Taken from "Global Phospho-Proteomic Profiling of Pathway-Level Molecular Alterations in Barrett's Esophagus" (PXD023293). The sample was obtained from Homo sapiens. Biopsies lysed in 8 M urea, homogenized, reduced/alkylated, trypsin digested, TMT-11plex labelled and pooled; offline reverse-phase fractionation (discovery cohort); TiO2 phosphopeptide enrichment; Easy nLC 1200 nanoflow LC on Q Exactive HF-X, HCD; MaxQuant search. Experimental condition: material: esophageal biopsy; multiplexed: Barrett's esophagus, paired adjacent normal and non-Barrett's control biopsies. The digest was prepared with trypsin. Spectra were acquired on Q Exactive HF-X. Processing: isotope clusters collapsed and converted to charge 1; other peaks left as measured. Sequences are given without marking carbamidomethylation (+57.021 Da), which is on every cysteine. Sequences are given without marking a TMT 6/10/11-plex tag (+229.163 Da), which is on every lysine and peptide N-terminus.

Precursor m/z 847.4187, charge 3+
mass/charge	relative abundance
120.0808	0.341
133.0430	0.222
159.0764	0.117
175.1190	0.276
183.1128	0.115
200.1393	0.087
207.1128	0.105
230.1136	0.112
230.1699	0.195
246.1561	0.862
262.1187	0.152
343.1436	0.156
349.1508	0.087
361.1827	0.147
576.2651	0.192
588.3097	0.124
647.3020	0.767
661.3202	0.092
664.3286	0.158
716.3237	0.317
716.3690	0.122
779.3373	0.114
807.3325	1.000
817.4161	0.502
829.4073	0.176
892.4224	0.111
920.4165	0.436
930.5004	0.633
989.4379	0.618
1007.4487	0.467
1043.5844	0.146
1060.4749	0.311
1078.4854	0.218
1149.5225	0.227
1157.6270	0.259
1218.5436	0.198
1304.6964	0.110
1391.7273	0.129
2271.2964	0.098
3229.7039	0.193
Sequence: CEGACISAASFNIITQQVDAR
Confidence in the match: 99%
Mods: only the fixed ones; Chemical formula: C103[13C]4H175N30[15N]O36S2; Error: -0.8 ppm; Bonds covered: 17 of 20; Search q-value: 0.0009; Source protein: Mucin-6 (MUC6, Q6W4X9)
Ions assigned: imm F 120.0808; imm C(cam) 133.0430; int. SA 159.0764; y(1) 175.1190; int. TQ 230.1136; intact tag 230.1699; y(2) 246.1561; int. FN 262.1187; int. SFN 349.1508; y(3) 361.1827; b(3) 576.2651; y(5) 588.3097; b(4) 647.3020; y(6) 716.3690; a(5) 779.3373; b(5) 807.3325; y(7) 817.4161; a(6) 892.4224; b(6) 920.4165; y(8) 930.5004; b(7)-H2O 989.4379; b(7) 1007.4487; y(9) 1043.5844; b(8)-H2O 1060.4749; b(8) 1078.4854; b(9) 1149.5225; y(10) 1157.6270; b(10)-H2O 1218.5436; y(11) 1304.6964; y(12) 1391.7273